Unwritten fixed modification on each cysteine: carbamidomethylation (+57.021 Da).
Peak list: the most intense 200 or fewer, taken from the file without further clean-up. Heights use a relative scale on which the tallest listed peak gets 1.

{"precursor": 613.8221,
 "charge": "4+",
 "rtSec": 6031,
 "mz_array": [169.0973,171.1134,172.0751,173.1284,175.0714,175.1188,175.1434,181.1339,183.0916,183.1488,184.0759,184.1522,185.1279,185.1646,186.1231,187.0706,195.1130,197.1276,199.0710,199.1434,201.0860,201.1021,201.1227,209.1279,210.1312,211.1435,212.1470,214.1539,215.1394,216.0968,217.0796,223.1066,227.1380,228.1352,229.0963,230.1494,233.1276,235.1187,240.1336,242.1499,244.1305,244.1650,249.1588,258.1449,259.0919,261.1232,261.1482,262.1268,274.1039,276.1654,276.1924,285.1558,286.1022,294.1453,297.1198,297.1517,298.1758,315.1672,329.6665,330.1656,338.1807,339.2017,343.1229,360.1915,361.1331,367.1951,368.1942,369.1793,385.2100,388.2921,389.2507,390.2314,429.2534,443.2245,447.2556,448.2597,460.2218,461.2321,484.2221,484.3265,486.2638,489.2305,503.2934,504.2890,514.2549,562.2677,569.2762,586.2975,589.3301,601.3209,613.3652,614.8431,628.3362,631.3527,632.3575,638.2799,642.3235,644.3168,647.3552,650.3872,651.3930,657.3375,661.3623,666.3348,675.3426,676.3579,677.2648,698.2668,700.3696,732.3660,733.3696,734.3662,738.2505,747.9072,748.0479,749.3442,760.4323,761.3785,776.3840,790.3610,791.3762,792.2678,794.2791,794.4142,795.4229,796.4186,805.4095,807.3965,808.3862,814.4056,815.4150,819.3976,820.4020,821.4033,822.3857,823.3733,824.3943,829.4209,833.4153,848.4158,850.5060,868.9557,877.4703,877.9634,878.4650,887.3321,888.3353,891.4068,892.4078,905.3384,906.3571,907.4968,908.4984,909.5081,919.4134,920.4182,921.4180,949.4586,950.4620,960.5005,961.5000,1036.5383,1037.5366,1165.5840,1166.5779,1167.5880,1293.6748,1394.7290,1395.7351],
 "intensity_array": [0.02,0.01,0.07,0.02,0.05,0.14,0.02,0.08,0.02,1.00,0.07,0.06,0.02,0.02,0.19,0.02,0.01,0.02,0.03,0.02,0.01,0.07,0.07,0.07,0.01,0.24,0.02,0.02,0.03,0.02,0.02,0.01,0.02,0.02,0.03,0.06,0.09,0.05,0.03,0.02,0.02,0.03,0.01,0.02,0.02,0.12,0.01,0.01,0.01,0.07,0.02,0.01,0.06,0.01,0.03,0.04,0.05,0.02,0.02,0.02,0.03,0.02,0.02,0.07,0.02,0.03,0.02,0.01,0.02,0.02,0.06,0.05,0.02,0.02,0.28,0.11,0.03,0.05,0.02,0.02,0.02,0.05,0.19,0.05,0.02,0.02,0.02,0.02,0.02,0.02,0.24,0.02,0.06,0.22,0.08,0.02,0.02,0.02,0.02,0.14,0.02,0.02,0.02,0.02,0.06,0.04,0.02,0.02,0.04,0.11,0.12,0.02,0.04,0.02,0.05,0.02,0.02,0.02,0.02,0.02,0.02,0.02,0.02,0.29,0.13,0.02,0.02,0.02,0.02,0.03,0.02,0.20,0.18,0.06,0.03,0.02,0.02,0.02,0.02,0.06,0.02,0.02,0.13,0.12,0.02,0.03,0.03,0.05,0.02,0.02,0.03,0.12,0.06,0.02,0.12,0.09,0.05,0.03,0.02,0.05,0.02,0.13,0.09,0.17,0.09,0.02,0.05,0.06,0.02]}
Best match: [Delta:H(2)C(2)]-ALSSEGKPYVTKEELYQNLTR (strong)
Explained intensity: 50%
Backbone bonds with an ion: 16 of 20
Protein match: Spectrin alpha chain, non-erythrocytic 1 (Sptan1, P16546)
Protein positions: 2415-2435
Species: Mus musculus
Observed mass: 2451.259 Da
Residues the ladder does not order: A1-L2, G6-K7, P8-V10
Marked peaks:
mz,ion
175.12,y(1)
276.17,y(2)
389.25,y(3)
503.29,y(4)
631.35,y(5)
794.41,y(6)
907.50,y(7)
1036.54,y(8)
1165.58,y(9)
1293.67,y(10)
1394.73,y(11)
877.47,y(14)^2
748.05,y(19)^3
211.14,b(2)
298.18,b(3)
385.21,b(4)
514.25,b(5)
186.12,y(3)-H2O^2
486.26,y(4)-NH3
868.96,y(14)-NH3^2
367.20,b(4)-H2O
183.15,a(2)
173.13,int LS-CO
175.07,int SS
187.07,int EG
197.13,int LT-H2O
199.07,int SE-H2O
201.12,int LS
215.14,int LT
217.08,int SE
228.14,int NL
230.15,int TK
233.13,int PY-CO
240.13,int KE-H2O
258.14,int KE
259.09,int EE
261.12,int PY
274.10,int SEG
315.17,int EGK
360.19,int PYV
361.13,int SSEG
589.33,int PYVTK
184.15,a(2) 13C
212.15,b(2) 13C
262.13,int PY 13C
632.36,y(5) 13C
795.42,y(6) 13C
908.50,y(7) 13C
909.51,y(7) 13C2
1037.54,y(8) 13C
1166.58,y(9) 13C
1167.59,y(9) 13C2
1395.74,y(11) 13C

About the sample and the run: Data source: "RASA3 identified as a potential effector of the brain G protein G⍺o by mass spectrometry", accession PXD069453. Source species: Mus musculus. The study asks whether activated Gαo directly binds effector proteins in the brain. Gαo complexes were immunopurified from mouse brain lysates pretreated with GDP or GTPγS, with control IgG immunoprecipitations as negative controls, in triplicate, and analysed by LC-MS/MS to find proteins enriched with active Gαo. Sample details: material: whole brain lysate immunoprecipitate; treatment: control IgG IP; extract: gel plug in-gel tryptic digest. Protease for the digest: trypsin. These spectra were measured on Q Exactive Plus.